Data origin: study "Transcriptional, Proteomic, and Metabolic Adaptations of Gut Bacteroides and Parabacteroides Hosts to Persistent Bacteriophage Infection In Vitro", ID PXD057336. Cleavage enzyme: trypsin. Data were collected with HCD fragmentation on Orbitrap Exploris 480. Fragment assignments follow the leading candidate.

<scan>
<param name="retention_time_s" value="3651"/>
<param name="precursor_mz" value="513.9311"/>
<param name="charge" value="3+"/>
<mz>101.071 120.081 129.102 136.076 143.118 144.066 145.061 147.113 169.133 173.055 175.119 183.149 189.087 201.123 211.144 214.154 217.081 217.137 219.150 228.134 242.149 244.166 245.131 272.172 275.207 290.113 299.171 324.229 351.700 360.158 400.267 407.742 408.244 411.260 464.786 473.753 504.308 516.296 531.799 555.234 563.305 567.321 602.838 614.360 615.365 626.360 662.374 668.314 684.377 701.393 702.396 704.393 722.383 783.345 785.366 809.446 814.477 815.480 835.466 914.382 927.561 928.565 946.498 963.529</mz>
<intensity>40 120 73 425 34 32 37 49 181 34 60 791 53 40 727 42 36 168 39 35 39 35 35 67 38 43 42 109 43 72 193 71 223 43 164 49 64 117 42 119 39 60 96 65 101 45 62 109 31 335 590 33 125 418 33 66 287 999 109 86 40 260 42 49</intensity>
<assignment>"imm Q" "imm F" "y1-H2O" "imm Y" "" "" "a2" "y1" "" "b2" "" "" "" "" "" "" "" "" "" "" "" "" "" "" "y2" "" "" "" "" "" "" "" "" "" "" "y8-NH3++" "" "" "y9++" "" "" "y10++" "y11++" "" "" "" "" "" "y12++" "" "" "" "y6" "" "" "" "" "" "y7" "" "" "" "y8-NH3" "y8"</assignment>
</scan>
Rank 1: DGYAAVQLGFQDKK
Confidence in the match: 99%
Formula: C69H106N18O22
Theoretical neutral mass: 1538.7729 Da
Intensity explained: 16%
Observed mass: 1538.771 Da
Probable co-eluting peptide: LMDIGC[Carbamidomethyl]YR [z=2] - y1 175.119, b2 245.131, b3 360.158, y4 555.234, y5 668.314, y6 783.345, y7 914.382